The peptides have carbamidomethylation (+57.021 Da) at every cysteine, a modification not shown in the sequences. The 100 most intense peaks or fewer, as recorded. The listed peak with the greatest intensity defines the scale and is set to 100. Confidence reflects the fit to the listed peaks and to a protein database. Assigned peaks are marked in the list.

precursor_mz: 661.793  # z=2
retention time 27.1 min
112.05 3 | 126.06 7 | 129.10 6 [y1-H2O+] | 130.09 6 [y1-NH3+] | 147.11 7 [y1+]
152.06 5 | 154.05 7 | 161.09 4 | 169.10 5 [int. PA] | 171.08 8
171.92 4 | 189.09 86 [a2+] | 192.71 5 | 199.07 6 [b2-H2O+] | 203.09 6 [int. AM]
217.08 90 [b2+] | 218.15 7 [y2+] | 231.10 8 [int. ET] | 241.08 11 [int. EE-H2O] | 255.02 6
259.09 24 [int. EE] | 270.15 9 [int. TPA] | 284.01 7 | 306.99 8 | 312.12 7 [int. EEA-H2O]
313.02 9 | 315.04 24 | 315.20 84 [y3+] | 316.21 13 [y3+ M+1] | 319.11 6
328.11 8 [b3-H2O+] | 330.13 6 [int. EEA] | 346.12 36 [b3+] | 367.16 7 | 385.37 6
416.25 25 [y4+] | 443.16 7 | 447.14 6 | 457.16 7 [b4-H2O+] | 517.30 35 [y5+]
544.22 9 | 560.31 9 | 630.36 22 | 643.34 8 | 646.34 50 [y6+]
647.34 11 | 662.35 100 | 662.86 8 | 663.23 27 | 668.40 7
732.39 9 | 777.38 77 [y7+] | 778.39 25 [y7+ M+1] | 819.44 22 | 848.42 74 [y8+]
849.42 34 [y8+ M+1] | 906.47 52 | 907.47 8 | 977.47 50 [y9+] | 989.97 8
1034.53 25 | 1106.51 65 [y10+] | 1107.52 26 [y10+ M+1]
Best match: SEEEAMETTPAK
Reliability: firm, 99%
Competing matches: none found
Modified residues: none | Calculated monoisotopic mass: 1321.5708 Da | Matched intensity: 66% | Backbone bonds with an ion: 10 of 11 | Protein match: Nucleolin (NCL, P19338) | Residues: 206-217

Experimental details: The sample was prepared from Homo sapiens. The method of fragmentation was HCD.